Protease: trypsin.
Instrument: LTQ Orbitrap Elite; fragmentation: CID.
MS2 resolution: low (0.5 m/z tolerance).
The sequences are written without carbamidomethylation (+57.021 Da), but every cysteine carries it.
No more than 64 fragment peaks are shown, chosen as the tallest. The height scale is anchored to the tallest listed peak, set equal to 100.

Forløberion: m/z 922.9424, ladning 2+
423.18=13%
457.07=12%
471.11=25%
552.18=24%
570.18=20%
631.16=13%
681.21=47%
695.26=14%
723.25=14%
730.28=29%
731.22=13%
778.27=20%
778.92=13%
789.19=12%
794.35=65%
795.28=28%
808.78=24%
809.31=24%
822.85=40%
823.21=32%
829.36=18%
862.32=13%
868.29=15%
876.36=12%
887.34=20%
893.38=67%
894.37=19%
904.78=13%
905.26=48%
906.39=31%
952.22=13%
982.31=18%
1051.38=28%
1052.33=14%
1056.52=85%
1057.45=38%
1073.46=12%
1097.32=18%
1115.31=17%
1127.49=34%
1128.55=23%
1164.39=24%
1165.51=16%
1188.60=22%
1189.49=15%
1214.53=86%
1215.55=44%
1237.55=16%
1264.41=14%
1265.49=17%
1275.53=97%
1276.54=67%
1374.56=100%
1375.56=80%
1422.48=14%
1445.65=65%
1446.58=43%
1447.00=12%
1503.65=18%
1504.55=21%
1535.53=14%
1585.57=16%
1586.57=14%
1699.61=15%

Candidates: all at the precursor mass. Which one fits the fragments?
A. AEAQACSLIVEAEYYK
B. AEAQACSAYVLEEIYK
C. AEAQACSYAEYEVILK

B
Matched b and y ions by option: 10 for A, 21 for B and 12 for C.

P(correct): 0.99
What each peak is:
ion	m/z
y3	423.18
b5	471.11
y4	552.18
b6	631.16
y5	681.21
y12²⁺	723.25
b8	789.19
y6	794.35
y6 M+1	795.28
y14²⁺	822.85
y7-NH3	876.36
y15²⁺	887.34
y7	893.38
y7 M+1	894.37
b9	952.22
b10	1051.38
b10 M+1	1052.33
y8	1056.52
y8 M+1	1057.45
y9	1127.49
y9 M+1	1128.55
b11	1164.39
b11 M+1	1165.51
y10	1214.53
y10 M+1	1215.55
a12	1265.49
b12-H2O	1275.53
b12-H2O M+1	1276.54
y11	1374.56
y11 M+1	1375.56
b13	1422.48
y12	1445.65
y12 M+1	1446.58
b14	1535.53